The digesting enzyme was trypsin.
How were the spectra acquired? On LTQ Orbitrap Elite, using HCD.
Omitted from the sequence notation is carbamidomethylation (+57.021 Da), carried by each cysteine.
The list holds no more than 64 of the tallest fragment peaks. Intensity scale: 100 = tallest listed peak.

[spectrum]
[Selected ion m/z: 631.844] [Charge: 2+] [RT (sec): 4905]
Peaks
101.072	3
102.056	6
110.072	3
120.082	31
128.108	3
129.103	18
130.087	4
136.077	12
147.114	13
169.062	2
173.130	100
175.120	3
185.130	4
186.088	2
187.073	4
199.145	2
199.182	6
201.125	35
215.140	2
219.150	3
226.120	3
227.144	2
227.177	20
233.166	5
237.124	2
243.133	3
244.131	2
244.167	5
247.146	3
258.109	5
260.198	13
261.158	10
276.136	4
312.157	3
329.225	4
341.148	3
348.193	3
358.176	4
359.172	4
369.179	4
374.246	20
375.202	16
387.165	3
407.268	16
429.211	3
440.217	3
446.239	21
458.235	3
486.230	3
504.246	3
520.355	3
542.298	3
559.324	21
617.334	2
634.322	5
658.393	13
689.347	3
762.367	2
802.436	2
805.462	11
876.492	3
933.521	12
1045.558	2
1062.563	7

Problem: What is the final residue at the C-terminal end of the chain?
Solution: Lysine, written K.

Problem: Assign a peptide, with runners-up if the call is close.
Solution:
  SLEGAFVLANNK - high

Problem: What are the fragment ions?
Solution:
* 102.056 = imm. E
* 120.082 = imm. F
* 129.103 = y1-H2O+
* 130.087 = y1-NH3+
* 147.114 = y1+
* 169.062 = internal EG-H2O
* 173.130 = a2+
* 185.130 = internal LA
* 186.088 = internal AN
* 187.073 = internal EG
* 201.125 = b2+
* 215.140 = internal LE-CO
* 219.150 = internal FV-CO
* 243.133 = internal LE
* 244.131 = y2-NH3+
* 247.146 = internal FV
* 258.109 = internal EGA
* 261.158 = y2+
* 276.136 = internal GAF
* 312.157 = b3-H2O+
* 358.176 = y3-NH3+
* 369.179 = b4-H2O+
* 375.202 = y3+
* 429.211 = y4-NH3+
* 440.217 = b5-H2O+
* 446.239 = y4+
* 542.298 = y5-NH3+
* 559.324 = y5+
* 658.393 = y6+
* 805.462 = y7+
* 876.492 = y8+
* 933.521 = y9+
* 1062.563 = y10+

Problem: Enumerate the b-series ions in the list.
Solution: b2.

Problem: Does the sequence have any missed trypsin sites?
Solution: Missed sites: 0.

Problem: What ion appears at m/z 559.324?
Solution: The peak at m/z 559.324 is y5+: the last 5 residues (LANNK), charge 1+.

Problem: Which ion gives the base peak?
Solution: Identity of m/z 173.130: a2+ - the first 2 residues (SL), charge 1+, minus CO.